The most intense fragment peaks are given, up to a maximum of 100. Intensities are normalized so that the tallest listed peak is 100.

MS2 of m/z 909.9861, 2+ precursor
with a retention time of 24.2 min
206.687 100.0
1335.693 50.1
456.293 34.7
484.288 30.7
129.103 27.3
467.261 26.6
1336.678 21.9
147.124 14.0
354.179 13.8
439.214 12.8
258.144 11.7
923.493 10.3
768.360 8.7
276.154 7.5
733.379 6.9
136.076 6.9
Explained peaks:
129.10  y1-H2O+
136.08  imm. Y
258.14  y2-H2O+
276.15  y2+
354.18  b4-NH3+
439.21  y3+
456.29  a5+
467.26  b5-NH3+
484.29  b5+
923.49  b9+
1335.69  y11+
Putative IDs:
1. KGANLPENVKSELYEK	0.90
Modifications: none | Precursor error: +2.9 ppm | Matched intensity: 61% | Source protein: DNA-directed RNA polymerase subunit Rpo1C (rpo1C, Q8U0M5) | Measured neutral mass: 1817.958 Da

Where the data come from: Species: Pyrococcus furiosus. Recorded for this sample: material: His-tag affinity eluate from cell lysate; genotype: His-tagged rpoD (RNA polymerase subunit D); treatment: pulldown bait: His-tagged RNA polymerase; time: 12 hours growth; medium: half-strength SME with yeast extract, peptone, pyruvate; setting: 95 °C, anaerobic. The digestion used trypsin. Acquired on Q Exactive HF.